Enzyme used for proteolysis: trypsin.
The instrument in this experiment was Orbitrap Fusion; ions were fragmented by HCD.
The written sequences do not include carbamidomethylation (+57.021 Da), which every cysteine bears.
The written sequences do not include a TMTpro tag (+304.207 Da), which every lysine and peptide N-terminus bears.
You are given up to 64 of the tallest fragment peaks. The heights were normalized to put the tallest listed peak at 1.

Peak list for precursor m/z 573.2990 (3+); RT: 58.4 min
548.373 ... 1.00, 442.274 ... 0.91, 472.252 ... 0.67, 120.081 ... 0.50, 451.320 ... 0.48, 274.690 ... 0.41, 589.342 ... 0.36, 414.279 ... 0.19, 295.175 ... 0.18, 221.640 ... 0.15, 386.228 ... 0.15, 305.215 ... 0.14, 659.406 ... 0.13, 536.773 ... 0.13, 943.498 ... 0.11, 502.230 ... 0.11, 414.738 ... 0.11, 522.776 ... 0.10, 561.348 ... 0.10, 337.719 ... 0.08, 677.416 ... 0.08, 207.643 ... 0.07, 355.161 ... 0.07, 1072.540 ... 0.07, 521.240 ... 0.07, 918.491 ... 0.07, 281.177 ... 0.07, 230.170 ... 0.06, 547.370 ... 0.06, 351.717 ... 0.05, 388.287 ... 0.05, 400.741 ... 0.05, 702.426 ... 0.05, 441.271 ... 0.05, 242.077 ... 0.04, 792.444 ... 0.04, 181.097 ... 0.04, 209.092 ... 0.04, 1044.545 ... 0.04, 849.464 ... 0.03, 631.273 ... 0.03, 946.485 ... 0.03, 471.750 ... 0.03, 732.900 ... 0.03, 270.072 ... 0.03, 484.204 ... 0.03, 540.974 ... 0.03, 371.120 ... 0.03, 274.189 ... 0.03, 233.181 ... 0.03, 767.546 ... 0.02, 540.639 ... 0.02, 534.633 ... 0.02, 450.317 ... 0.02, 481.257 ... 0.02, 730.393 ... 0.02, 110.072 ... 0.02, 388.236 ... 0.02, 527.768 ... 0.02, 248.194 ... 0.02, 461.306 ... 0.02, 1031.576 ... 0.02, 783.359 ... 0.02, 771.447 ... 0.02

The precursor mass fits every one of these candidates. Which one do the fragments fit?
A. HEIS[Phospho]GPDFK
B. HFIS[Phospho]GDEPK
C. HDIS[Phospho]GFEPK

Option B, HFIS[Phospho]GDEPK. Matched b and y ion counts: 3 for A, 13 for B and 7 for C.

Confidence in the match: near certain, 99%
Matched peaks: H immonium = 110.072, F immonium = 120.081, b1++ = 221.640, y2++ = 274.690, b2++ = 295.175, tag ion = 305.215, b3++ = 351.717, b4-H3PO4++ = 386.228, a1 = 414.279, b5-H3PO4++ = 414.738, b1 = 442.274, y1 = 451.320, b6-H3PO4++ = 472.252, b6++ = 521.240, b7-H3PO4++ = 536.773, p-H3PO4+++ = 540.639, p-H3PO4+++ iso1 = 540.974, y2 = 548.373, a2 = 561.348, b2 = 589.342, y3-H2O = 659.406, y3 = 677.416, b3 = 702.426, b4-H3PO4 = 771.447, y4 = 792.444, y5 = 849.464, y6-H3PO4 = 918.491, b6-H3PO4 = 943.498, y7-H3PO4 = 1031.576, b7-H3PO4 = 1072.540